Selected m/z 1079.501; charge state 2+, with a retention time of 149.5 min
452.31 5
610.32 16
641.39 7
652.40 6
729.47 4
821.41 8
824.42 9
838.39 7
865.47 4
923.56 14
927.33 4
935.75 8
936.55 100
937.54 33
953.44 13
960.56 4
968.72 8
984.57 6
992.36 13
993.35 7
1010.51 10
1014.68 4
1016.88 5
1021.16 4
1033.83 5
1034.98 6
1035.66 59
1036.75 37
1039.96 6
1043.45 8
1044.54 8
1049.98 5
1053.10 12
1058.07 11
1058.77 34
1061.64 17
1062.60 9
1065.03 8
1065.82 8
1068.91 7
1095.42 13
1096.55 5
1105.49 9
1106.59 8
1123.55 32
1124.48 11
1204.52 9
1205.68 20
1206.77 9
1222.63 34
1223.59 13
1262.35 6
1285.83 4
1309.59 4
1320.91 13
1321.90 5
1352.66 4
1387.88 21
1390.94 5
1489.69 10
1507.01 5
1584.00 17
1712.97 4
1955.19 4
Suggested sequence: [Carbamidomethyl]-TFAC[Carbamidomethyl]DWDGIVPDMYILGK (prob. 35%)
Annotation: 936.55: y8, 1035.66: y9, 1036.75: y9 isotope, 1222.63: b10, 937.54: y8 isotope, 1123.55: b9, 1205.68: y11, 992.36: b8-18, 1223.59: b10 isotope, 1320.91: y12, 953.44: b7, 1124.48: b9 isotope, 1010.51: b8, 1206.77: y11 isotope, 1204.52: b10-18, 1105.49: b9-18, 821.41: b6-17 or y7-18, 993.35: b8-18 isotope, 838.39: b6, 652.40: b5, 1321.90: y12 isotope

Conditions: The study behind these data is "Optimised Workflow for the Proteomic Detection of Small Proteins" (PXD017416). Material from Bacillus subtilis subsp. subtilis str. 168 was analysed. Digestion protease: trypsin. Fragmentation by CID. Fragments were measured at unit resolution, so match them within 0.5 m/z.